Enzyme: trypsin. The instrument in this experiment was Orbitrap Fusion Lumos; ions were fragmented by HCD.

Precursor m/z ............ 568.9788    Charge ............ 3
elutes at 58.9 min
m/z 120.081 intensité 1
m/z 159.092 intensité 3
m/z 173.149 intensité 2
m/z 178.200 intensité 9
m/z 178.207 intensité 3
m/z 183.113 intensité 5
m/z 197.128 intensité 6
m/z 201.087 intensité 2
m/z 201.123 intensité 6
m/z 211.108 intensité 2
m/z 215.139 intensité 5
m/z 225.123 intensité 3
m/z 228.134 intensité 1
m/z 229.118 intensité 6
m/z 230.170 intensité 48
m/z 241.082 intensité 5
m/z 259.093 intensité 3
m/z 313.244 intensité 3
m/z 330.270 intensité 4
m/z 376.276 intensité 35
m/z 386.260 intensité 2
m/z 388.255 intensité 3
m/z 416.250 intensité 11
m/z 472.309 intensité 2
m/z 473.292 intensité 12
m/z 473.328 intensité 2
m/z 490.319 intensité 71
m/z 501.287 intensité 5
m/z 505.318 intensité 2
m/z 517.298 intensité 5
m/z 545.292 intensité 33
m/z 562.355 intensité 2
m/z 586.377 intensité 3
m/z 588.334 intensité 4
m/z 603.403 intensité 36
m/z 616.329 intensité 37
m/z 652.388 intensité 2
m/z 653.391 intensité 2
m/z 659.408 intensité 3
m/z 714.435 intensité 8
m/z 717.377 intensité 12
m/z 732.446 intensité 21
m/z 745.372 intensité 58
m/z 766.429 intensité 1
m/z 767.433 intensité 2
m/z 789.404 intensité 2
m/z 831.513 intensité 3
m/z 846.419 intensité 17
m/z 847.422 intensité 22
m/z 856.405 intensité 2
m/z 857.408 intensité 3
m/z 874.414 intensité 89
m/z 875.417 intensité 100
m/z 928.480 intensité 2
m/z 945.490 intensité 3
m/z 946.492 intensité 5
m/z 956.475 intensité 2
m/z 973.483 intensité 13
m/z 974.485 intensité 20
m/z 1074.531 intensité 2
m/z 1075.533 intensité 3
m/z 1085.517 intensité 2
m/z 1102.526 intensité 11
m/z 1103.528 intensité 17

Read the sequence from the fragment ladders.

At charge 3+, a precursor m/z of 568.9788 gives a neutral mass of 1703.915 Da.

With water plus a proton (19.018) as the starting point, the y ladder from the C-terminus reads:
y1 376.276: +357.258 = K(+229.16)
y2 490.319: +114.043 = N
y3 603.403: +113.084 = L/I
y4 732.446: +129.043 = E
y5 831.513: +99.067 = V
Step from the last y ion to MH+: 873.41 = a gap, left open

b ladder, starting at 1.007 for a proton, read from the N-terminus:
b1 416.250: +415.243 = W with the terminal +229.16
b2 545.292: +129.042 = E
b3 616.329: +71.037 = A
b4 745.372: +129.043 = E
b5 874.414: +129.042 = E
b6 973.483: +99.069 = V
b7 1102.526: +129.043 = E
From the last b ion to the whole peptide (MH+, less water): 584.39 = a gap, left open

The peptide matched here is [+229.1629]-WEAEEVELNK[+229.1629]; its mass is calculated as 1703.914 Da. These steps cannot tell L from I.

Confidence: 0.99
Peaks accounted for: 159.092 is W immonium; 201.087 is EA internal; 201.123 is EV-CO internal; 211.108 is EV-H2O internal; 228.134 is LN internal; 229.118 is EV internal; 230.170 is tag ion; 241.082 is EE-H2O internal; 259.093 is EE internal; 376.276 is y1; 388.255 is a1; 416.250 is b1; 472.309 is y2-H2O; 473.292 is y2-NH3; 490.319 is y2; 517.298 is a2; 545.292 is b2; 586.377 is y3-NH3; 588.334 is a3; 603.403 is y3; 616.329 is b3; 714.435 is y4-H2O; 717.377 is a4; 732.446 is y4; 745.372 is b4; 831.513 is y5; 846.419 is a5; 856.405 is b5-H2O; 874.414 is b5; 875.417 is b5 iso1; 945.490 is a6; 973.483 is b6; 1074.531 is a7; 1102.526 is b7